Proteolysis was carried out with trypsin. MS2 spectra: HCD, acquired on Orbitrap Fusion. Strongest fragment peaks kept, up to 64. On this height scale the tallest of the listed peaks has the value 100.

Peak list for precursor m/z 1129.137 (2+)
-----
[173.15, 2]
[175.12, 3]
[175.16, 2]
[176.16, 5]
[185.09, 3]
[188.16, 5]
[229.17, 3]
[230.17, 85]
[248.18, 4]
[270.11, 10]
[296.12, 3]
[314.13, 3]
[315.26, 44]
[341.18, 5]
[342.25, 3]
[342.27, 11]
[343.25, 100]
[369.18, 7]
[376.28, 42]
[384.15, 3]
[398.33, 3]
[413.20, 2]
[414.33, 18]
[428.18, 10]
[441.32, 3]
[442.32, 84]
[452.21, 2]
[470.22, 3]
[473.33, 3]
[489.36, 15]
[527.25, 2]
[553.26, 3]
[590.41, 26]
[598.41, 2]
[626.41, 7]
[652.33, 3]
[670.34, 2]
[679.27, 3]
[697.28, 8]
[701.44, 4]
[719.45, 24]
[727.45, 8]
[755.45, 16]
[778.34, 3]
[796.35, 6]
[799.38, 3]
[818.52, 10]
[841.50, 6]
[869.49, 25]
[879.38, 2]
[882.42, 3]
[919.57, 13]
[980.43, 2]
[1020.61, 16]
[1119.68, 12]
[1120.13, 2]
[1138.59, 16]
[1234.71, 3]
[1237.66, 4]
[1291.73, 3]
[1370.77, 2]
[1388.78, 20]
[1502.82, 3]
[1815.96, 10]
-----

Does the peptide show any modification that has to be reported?
Yes - a TMT 6/10/11-plex tag on the N-terminus and a TMT 6/10/11-plex tag on K17.

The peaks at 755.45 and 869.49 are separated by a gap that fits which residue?
Observed 114.04, residue mass 114.04, matched to asparagine (N).

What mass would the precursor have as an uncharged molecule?
Subtract 1.00728 from the m/z and multiply the result by 2: 2256.259 Da.

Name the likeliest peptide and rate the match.
(+229.16)-IVPSENPGDVTTVETIK(+229.16), 0.99

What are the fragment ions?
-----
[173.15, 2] [?]
[175.12, 3] [?]
[175.16, 2] [?]
[176.16, 5] [?]
[185.09, 3] [internal PS]
[188.16, 5] [?]
[229.17, 3] [?]
[230.17, 85] [tag ion]
[248.18, 4] [?]
[270.11, 10] [internal PGD]
[296.12, 3] [internal PSE-H2O]
[314.13, 3] [internal PSE]
[315.26, 44] [a1]
[341.18, 5] [?]
[342.25, 3] [?]
[342.27, 11] [?]
[343.25, 100] [b1]
[369.18, 7] [internal PGDV]
[376.28, 42] [y1]
[384.15, 3] [internal NPGD]
[398.33, 3] [?]
[413.20, 2] [internal VPSE]
[414.33, 18] [a2]
[428.18, 10] [internal PSEN]
[441.32, 3] [?]
[442.32, 84] [b2]
[452.21, 2] [?]
[470.22, 3] [internal PGDVT]
[473.33, 3] [?]
[489.36, 15] [y2]
[527.25, 2] [?]
[553.26, 3] [?]
[590.41, 26] [y3]
[598.41, 2] [a4]
[626.41, 7] [b4]
[652.33, 3] [?]
[670.34, 2] [?]
[679.27, 3] [?]
[697.28, 8] [?]
[701.44, 4] [y4-H2O]
[719.45, 24] [y4]
[727.45, 8] [a5]
[755.45, 16] [b5]
[778.34, 3] [?]
[796.35, 6] [?]
[799.38, 3] [?]
[818.52, 10] [y5]
[841.50, 6] [a6]
[869.49, 25] [b6]
[879.38, 2] [?]
[882.42, 3] [?]
[919.57, 13] [y6]
[980.43, 2] [?]
[1020.61, 16] [y7]
[1119.68, 12] [y8]
[1120.13, 2] [parent-H2O²⁺]
[1138.59, 16] [b9]
[1234.71, 3] [y9]
[1237.66, 4] [b10]
[1291.73, 3] [y10]
[1370.77, 2] [y11-H2O]
[1388.78, 20] [y11]
[1502.82, 3] [y12]
[1815.96, 10] [y15]
-----

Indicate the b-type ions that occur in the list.
b1, b2, b4, b5, b6, b9 and b10.

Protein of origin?
Uncharacterized protein, isoform B (CG9480, A0A0B4LH29), residues 328 to 344; number of other genes with the same peptide: 1.

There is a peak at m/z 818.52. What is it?
m/z 818.52, ion y5, the last 5 residues (VETIK), charge 1+.